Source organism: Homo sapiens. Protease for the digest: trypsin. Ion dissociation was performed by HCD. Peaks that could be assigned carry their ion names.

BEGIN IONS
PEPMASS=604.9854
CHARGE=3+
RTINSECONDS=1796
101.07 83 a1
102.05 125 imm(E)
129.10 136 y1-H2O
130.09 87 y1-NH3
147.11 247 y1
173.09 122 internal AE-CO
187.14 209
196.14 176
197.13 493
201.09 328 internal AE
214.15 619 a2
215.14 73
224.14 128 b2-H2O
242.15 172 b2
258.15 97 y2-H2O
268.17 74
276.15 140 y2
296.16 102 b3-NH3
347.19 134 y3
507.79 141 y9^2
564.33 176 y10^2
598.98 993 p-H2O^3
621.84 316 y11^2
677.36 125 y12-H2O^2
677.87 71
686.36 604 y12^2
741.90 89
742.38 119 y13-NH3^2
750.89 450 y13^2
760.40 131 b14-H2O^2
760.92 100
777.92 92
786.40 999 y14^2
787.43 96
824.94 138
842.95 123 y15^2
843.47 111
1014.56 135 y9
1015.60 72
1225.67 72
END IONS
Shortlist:
#1 QLAEEDLAQQRALAEK [0.99]
PTMs: none; Calculated monoisotopic mass: 1811.9377 Da; Error: -1.9 ppm; Bond coverage: 10 of 15; Source protein: Plectin (PLEC, Q15149); Residues: 2432-2447; Measured neutral mass: 1811.934 Da; Order not fixed by the main ion series: A8-L13